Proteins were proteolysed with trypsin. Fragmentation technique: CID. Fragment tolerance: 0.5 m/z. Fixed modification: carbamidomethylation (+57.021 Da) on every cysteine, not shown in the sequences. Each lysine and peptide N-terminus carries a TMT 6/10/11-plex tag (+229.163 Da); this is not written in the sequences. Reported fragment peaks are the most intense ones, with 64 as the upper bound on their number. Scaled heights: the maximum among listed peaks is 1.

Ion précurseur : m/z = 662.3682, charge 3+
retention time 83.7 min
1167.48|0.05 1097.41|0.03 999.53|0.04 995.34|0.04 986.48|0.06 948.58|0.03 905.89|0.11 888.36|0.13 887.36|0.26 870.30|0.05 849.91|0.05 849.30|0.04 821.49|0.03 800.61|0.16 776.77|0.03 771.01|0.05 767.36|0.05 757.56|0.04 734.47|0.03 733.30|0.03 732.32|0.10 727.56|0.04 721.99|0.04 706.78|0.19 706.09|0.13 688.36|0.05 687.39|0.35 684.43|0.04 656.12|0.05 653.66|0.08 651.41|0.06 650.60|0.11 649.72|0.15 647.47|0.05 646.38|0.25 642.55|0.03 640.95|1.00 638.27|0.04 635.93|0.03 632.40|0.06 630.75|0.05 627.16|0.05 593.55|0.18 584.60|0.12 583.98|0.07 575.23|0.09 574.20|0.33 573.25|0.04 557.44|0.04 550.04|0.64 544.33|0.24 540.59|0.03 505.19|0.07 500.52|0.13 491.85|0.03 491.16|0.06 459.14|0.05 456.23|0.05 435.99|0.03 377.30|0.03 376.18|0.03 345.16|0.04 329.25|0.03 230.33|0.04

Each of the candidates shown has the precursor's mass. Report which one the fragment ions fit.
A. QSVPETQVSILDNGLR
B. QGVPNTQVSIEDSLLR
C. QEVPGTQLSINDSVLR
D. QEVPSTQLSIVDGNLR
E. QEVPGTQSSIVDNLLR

Option A: QSVPETQVSILDNGLR. The b and y ion matches total 13 for A, 3 for B, 2 for C, 7 for D and 3 for E.

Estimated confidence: 99%
Peak identities: 640.95 b10-H2O^2; 550.04 b8^2; 687.39 y6; 574.20 y5; 887.36 y8; 544.33 b3; 706.78 b11^2; 593.55 b9^2; 800.61 y7; 649.72 b10^2; 500.52 b7^2; 888.36 y8+i; 905.89 b15^2; 575.23 y5+i; 986.48 y9; 688.36 y6+i; 771.01 y14^2; 459.14 y4; 999.53 b7; 345.16 y3